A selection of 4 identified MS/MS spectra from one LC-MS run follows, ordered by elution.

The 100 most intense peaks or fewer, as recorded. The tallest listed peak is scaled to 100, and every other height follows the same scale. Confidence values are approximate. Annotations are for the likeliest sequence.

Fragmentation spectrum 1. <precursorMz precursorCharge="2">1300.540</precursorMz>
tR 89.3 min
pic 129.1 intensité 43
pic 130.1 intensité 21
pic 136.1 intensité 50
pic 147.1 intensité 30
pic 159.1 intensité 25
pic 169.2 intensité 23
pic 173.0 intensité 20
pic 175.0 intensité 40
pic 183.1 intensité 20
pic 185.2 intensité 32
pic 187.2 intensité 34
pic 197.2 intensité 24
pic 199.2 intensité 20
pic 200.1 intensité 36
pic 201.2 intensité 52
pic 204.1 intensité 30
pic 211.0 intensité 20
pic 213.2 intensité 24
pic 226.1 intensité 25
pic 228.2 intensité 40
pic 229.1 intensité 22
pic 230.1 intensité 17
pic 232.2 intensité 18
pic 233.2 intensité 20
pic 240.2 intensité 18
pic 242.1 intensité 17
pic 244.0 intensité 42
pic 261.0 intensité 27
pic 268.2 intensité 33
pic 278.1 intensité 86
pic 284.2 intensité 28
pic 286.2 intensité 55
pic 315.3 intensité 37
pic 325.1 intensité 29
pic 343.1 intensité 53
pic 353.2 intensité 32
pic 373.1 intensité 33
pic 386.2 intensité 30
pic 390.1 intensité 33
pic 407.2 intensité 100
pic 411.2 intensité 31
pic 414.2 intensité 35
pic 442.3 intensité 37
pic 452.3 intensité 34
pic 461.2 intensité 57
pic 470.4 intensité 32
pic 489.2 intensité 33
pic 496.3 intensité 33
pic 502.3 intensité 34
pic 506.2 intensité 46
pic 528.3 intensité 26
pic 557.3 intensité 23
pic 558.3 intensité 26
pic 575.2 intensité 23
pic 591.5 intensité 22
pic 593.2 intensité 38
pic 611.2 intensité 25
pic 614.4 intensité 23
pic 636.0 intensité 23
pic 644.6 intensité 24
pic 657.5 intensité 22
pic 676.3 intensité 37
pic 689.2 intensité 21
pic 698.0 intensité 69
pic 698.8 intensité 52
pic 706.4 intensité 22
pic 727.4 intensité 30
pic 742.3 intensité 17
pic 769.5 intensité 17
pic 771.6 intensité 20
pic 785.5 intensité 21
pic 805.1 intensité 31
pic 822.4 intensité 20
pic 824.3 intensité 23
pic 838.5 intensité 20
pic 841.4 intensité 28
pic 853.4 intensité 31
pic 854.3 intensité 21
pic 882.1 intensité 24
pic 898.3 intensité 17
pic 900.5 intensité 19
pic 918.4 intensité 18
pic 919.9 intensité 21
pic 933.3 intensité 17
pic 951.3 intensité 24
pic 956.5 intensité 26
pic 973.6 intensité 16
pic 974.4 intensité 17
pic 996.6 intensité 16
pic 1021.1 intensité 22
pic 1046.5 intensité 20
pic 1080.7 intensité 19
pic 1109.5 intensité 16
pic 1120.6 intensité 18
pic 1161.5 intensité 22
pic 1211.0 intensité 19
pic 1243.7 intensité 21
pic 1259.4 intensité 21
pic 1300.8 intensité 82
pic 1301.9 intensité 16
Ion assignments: y1 +K at 147.1, y2 +G at 204.1, y5 +EEM at 593.2, y7 +LM(+15.99) at 853.4, b2 +YN at 278.1, b3 +E at 407.2, b4 +V at 506.2, b6 +AE at 706.4, y1-H2O at 129.1, y5-H2O at 575.2, b2-NH3 at 261.0, b3-NH3 at 390.1, b4-NH3 at 489.2, b6-NH3 at 689.2, b10-H2O at 1120.6, y7 isotope at 854.3
Plausible peptides: {"YNEVAELM(+15.99)ATDYSDELM(+15.99)EEMGK": "90%"}
Theoretical neutral mass: 2599.0652 Da
Explained intensity: 20%
Source protein: Energy-dependent translational throttle protein EttA (ettA, I7FI28)

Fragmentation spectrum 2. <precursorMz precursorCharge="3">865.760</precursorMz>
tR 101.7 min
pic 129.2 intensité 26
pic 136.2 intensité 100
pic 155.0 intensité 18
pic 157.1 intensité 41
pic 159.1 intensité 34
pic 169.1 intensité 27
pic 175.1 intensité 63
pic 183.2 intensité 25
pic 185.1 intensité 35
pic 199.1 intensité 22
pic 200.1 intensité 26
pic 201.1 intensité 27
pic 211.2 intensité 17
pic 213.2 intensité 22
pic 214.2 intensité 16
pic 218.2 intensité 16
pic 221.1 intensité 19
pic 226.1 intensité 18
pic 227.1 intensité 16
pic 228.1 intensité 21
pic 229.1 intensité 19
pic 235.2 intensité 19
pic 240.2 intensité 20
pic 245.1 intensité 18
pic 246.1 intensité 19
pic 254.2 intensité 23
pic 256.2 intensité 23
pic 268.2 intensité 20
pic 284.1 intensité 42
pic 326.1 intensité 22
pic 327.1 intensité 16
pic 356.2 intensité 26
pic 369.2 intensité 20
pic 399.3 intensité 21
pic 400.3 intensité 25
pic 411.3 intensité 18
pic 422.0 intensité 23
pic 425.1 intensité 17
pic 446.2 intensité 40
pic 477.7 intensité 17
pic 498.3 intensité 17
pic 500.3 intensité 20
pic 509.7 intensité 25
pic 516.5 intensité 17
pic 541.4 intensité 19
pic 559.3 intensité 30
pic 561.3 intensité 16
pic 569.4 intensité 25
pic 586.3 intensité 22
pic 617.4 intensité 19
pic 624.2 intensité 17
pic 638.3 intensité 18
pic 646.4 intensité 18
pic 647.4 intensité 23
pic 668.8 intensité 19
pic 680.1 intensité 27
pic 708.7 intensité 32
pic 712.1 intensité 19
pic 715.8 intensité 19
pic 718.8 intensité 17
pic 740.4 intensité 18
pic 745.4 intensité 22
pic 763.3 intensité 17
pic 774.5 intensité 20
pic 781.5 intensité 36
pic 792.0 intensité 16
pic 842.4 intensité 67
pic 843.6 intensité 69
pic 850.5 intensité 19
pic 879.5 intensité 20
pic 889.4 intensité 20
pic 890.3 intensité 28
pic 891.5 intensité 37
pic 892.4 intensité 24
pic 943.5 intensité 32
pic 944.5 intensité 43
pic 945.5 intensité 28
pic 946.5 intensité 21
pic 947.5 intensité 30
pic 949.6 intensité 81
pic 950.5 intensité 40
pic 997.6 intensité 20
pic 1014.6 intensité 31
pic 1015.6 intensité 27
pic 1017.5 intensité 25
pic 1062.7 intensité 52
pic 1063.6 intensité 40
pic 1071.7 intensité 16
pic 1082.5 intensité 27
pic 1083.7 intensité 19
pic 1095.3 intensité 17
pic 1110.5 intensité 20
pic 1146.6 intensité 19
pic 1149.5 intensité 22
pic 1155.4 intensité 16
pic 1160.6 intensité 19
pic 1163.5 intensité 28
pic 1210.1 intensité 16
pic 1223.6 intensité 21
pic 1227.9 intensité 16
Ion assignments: y1 +R at 175.1, y4 +AAE at 446.2, y5 +I at 559.3, y6 +W at 745.4, y7 +P at 842.4, y8 +T at 943.5, y9 +A at 1014.6, y20²⁺ at 1163.5, b7 at 889.4, b10 +GYN at 1223.6, b11²⁺ +L at 668.8, b20²⁺ at 1146.6, y1-H2O at 157.1, imm Y at 136.2, imm W at 159.1
Plausible peptides: {"IRDDFIEGYNLNMATPWIAAER": "99%"}
Theoretical neutral mass: 2594.2588 Da
Explained intensity: 22%
Source protein: Propionyl-CoA carboxylase beta chain (MSMEG_6391, A0R616)

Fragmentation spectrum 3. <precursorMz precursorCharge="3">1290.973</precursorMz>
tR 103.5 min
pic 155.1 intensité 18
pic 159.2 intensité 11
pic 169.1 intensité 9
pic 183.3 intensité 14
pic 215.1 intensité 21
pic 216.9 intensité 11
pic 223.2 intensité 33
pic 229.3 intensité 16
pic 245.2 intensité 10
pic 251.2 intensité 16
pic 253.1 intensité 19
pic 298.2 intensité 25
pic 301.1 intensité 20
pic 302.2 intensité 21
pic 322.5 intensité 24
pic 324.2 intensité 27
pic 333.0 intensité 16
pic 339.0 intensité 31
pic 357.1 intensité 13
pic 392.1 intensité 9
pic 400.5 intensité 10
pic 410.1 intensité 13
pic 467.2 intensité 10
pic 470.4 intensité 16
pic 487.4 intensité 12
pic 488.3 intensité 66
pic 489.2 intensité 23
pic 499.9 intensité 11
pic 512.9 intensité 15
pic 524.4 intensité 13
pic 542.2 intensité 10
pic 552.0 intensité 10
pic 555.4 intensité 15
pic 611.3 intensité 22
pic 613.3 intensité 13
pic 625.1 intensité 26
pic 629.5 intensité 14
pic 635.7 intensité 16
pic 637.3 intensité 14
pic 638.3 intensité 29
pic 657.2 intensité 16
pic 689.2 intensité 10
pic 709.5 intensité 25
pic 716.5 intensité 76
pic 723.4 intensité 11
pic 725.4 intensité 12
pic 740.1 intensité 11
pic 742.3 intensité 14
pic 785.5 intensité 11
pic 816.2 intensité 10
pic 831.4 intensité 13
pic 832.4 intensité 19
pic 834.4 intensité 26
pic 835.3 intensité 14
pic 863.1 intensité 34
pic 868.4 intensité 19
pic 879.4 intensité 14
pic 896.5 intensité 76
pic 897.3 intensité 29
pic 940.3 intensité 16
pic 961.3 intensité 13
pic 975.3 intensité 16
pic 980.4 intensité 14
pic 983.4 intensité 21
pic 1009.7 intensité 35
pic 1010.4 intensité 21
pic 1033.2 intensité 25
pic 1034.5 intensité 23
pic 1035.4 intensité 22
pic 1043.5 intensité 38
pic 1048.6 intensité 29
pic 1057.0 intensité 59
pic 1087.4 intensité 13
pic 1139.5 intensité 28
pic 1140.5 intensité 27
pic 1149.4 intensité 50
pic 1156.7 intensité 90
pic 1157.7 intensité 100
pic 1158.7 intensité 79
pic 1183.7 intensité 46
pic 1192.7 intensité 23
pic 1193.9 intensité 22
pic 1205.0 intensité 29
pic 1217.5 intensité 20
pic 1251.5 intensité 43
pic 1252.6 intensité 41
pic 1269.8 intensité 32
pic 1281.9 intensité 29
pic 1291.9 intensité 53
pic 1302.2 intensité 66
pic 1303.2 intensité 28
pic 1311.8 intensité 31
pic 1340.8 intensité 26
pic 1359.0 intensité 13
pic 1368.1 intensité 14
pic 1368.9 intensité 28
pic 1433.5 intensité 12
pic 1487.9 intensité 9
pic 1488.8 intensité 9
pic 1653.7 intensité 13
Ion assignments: y4 at 488.3, y5²⁺ +D at 302.2, y6 +L at 716.5, y7 +D at 831.4, y10 +PID at 1156.7, y11 +L at 1269.8, y12 +A at 1340.8, y13 +F at 1487.9, y28²⁺ at 1488.8, b8 at 896.5, b9 +I at 1009.7, b11 +EI at 1251.5, b20²⁺ at 1057.0, b22²⁺ +IA at 1149.4, b23²⁺ +S at 1192.7, y4-H2O at 470.4, b6-NH3 at 613.3, b7-NH3 at 742.3, b8-NH3 at 879.4, b23-H2O²⁺ at 1183.7, y4 isotope at 489.2, b11 isotope at 1252.6
Plausible peptides: {"ELNADSEHIEIGPSPAEADHIASFALPIDDLDLTVR": "90%"}
Theoretical neutral mass: 3869.8959 Da
Explained intensity: 32%
Source protein: DNA-directed RNA polymerase subunit alpha (rpoA, A0QSL8)

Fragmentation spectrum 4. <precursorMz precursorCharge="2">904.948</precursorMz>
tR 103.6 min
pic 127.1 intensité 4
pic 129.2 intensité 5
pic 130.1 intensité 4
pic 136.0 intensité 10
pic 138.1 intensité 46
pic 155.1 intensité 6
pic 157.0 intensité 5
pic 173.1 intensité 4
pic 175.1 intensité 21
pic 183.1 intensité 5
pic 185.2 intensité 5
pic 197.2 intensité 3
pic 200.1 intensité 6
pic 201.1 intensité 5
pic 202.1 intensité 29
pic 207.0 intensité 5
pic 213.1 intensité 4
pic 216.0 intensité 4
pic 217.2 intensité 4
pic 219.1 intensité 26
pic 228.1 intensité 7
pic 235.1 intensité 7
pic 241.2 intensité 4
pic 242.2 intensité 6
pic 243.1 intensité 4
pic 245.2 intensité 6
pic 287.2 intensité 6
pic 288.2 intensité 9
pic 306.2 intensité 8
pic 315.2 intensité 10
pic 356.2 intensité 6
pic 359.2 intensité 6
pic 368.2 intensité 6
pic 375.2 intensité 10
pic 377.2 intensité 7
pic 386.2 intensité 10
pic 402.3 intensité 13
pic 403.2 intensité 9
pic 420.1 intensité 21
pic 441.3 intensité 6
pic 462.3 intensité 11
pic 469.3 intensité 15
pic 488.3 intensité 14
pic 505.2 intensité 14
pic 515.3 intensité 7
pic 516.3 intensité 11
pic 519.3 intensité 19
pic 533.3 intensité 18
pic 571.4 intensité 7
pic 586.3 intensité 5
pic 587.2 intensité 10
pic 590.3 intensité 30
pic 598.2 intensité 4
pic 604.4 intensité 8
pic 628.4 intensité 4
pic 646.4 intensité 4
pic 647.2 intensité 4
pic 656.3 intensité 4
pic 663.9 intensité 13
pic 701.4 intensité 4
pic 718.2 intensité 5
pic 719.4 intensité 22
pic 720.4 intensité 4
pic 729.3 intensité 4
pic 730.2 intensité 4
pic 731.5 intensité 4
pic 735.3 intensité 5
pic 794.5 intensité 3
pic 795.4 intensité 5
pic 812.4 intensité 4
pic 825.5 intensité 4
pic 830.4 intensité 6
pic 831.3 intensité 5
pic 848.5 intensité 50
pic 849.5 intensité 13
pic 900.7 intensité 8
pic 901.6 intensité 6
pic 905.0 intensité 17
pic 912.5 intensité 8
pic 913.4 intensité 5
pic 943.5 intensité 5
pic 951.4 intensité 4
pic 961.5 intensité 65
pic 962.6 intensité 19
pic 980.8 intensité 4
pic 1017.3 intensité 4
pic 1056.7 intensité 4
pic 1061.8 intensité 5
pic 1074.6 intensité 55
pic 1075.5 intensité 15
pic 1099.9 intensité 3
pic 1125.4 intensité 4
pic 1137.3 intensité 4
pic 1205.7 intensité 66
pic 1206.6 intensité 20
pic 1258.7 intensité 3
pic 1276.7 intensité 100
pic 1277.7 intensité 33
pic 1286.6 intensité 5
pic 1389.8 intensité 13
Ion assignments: y1 +R at 175.1, y2 +L at 288.2, y3 +S at 375.2, y4 +S at 462.3, y5 +G at 519.3, y6 +A at 590.3, y7 +E at 719.4, y8 +E at 848.5, y9 +L at 961.5, y10 +L at 1074.6, y11 +M at 1205.7, y12 +A at 1276.7, y13 +I at 1389.8, b2 +AM(+15.99) at 219.1, b3 +S at 306.2, b4 +N at 420.1, b5 +I at 533.3, b6 +A at 604.4, b7 +M at 735.3, y1-H2O at 157.0, y7-H2O at 701.4, y10-H2O at 1056.7, y12-H2O at 1258.7, b2-NH3 at 202.1, b4-H2O at 402.3, b5-H2O at 515.3, b5-NH3 at 516.3, b6-H2O at 586.3, b6-NH3 at 587.2, b7-NH3 at 718.2, a5 at 505.2, y7 isotope at 720.4, y8 isotope at 849.5, y9 isotope at 962.6, y10 isotope at 1075.5, y11 isotope at 1206.6, y12 isotope at 1277.7
Plausible peptides: {"AM(+15.99)SNIAMLLEEAGSSLR": "99%"}
Theoretical neutral mass: 1807.8808 Da
Explained intensity: 65%

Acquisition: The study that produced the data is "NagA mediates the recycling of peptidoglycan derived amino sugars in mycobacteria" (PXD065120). The sample originates from Mycolicibacterium smegmatis. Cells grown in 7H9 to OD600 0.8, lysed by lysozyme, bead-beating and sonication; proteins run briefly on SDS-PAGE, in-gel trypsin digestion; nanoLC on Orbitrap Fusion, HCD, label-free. Recorded for this sample: material: whole cells; medium: Middlebrook 7H9; time: mid-exponential phase (OD600 0.8); genotype: nagA deletion mutant. Cleaved with trypsin. Instrument for these spectra: Orbitrap Fusion. Fragment m/z values are accurate only to about 0.5.